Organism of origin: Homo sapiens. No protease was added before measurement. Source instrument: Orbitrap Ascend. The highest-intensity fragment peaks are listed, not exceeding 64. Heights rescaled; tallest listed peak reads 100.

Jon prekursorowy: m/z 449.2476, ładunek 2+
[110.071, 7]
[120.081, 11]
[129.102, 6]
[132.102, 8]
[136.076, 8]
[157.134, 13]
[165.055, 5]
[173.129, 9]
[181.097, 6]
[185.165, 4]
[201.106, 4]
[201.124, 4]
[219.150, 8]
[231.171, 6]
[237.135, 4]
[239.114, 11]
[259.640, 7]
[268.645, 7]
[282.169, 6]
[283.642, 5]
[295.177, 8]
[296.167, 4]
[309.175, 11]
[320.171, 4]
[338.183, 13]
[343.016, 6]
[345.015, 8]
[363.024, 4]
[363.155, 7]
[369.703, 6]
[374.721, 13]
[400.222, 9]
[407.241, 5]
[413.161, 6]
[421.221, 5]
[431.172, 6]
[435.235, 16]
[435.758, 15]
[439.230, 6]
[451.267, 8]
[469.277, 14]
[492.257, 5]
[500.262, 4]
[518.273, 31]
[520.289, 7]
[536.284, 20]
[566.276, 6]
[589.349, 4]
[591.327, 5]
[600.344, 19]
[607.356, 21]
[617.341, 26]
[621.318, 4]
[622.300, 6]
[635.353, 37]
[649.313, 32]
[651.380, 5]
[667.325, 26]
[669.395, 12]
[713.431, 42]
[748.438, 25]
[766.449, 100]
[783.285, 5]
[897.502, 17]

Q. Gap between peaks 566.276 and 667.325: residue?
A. Gap of 101.049 observed, consistent with residue mass 101.048 for threonine (T).

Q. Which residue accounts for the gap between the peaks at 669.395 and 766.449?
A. For a gap of 97.054, the match is proline (P), with residue mass 97.053.

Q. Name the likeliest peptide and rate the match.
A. MPTVHTVL [0.99]

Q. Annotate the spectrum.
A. imm(H) 110.071; y1+ 132.102; a2+ 201.106; y2+ 231.171; b5++ 283.642; internal TVH-H2O 320.171; internal TVH 338.183; y7-H2O++ 374.721; internal PTVH 435.235; internal TVHT 439.230; y4-H2O+ 451.267; y4+ 469.277; internal PTVHT 536.284; b5+ 566.276; internal PTVHTV 635.353; b6-H2O+ 649.313; y6-H2O+ 651.380; b6+ 667.325; y6+ 669.395; y7-H2O+ 748.438; y7+ 766.449

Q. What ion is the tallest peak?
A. The ion observed at m/z 766.449 is y7+. It represents the last 7 residues (PTVHTVL), charge 1+.

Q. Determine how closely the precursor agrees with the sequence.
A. The calculated m/z comes out at 449.2468, for an error of +1.9 ppm.